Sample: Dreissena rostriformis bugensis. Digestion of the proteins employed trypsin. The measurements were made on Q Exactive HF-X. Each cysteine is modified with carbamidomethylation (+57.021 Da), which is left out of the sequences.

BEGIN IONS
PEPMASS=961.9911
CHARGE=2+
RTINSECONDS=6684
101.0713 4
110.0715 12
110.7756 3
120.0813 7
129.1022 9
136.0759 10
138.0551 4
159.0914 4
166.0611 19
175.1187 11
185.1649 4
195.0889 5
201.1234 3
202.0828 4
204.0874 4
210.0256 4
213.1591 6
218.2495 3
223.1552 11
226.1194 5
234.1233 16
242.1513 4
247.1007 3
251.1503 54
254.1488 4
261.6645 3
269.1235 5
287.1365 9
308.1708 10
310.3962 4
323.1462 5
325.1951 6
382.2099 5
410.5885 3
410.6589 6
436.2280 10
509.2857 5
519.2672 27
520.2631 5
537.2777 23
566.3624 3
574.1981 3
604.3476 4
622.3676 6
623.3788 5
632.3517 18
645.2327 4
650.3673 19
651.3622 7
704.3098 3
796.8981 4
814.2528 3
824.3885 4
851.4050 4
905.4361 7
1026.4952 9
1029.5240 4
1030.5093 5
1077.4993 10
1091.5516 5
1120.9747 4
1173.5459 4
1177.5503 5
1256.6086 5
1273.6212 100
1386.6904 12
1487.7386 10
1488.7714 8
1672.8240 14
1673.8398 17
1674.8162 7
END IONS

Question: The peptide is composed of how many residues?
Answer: It has 17 residues.

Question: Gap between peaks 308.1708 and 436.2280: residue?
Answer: The spacing of 128.0572 matches glutamine (Q), whose residue mass is 128.0586.

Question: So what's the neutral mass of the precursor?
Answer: It is 1921.968 Da, since (m/z − 1.00728) × 2 gives that value.

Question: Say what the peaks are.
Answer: y1 = 175.1187, y7 = 905.4361, y9 = 1077.4993, y11 = 1273.6212, y12 = 1386.6904, y13 = 1487.7386, y15 = 1672.8240, b2 = 251.1503, b3 = 308.1708, b4 = 436.2280, b5 = 537.2777, b6 = 650.3673, y11-NH3 = 1256.6086, b5-H2O = 519.2672, b6-H2O = 632.3517, a2 = 223.1552, a5 = 509.2857, a6 = 622.3676, HG internal = 195.0889, GQT-H2O internal = 269.1235, GQT internal = 287.1365, HGQ internal = 323.1462, imm Q = 101.0713, imm H = 110.0715, imm F = 120.0813, y15 13C = 1673.8398

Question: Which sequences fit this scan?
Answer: IHGQTIPVDGSFFTFTR
Conf.: 99%
Other possibilities: -